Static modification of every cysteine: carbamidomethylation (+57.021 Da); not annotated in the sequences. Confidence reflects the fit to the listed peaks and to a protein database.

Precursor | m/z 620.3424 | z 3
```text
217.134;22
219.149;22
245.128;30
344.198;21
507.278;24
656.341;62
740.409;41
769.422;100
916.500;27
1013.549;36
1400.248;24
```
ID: VFTLNLSAPFISQFFK, probability 90%
Formula: C92H135N19O22
Explained intensity: 79%
Bonds covered: 4 of 15
Protein: Adenosine kinase (Adk, P55264)
Species: Mus musculus
Order not shown by the fragments: V1-A8, S12-K16
Interpreted peaks:
- PF-CO internal, 217.134
- a2, 219.149
- PF internal, 245.128
- y8 2+, 507.278
- y5, 656.341
- y6, 769.422
- y7, 916.500
- y8, 1013.549

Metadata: Organism(s): Mus musculus. Saline-perfused IVC tissue flash-frozen, lysed in RIPA buffer, homogenized on ice, enzymatically digested; LC-MS/MS on Q Exactive HF. Digest: trypsin. For these measurements the instrument was Q Exactive HF.